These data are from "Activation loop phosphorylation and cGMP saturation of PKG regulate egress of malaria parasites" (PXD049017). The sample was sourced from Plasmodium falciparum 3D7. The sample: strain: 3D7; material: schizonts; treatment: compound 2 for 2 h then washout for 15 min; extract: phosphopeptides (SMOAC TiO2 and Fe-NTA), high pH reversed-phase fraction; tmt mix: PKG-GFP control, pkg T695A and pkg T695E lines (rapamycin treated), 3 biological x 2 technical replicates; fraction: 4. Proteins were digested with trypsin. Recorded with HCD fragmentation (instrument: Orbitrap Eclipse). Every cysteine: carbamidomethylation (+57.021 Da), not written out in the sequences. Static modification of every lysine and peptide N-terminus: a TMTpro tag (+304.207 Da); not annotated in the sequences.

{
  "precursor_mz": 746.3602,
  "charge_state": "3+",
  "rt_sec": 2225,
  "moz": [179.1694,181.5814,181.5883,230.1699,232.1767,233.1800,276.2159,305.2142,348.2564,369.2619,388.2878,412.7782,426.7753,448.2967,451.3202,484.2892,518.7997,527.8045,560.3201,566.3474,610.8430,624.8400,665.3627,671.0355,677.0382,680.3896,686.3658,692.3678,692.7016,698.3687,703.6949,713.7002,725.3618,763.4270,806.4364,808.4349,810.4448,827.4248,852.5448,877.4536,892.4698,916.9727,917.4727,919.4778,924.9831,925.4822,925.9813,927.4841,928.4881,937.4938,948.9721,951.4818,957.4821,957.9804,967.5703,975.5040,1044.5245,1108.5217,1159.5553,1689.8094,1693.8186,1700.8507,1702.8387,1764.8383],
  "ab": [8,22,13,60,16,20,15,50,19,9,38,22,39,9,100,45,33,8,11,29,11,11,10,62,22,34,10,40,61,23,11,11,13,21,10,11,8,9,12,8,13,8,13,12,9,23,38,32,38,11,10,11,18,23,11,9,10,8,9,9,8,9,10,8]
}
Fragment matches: {"tag ion": 305.2142, "b1++": 369.2619, "b2++": 426.7753, "y1": 451.3202, "b3++": 484.2892, "b4-H3PO4++": 518.7997, "y2": 566.3474, "y3": 680.3896, "precursor-H3PO4+++": 713.7002, "y4-CH4SO": 763.4270, "y4": 827.4248, "b2": 852.5448, "y5-CH4SO": 892.4698, "b3": 967.5703}
Proposed sequence: KDDS(ph)M(ox)EM(ox)NDK
Chance of being right: 0.99
Modified residues: phosphorylation on S4, oxidation on M5 and oxidation on M7
Calculated monoisotopic mass: 2236.0574 Da
Mass error: +0.6 ppm
Intensity explained: 32%
Protein match: Chromatin remodeling protein (PF3D7_1104200, Q8IIW0)
Species: Plasmodium falciparum
Residues whose order the peaks leave open: S4-E6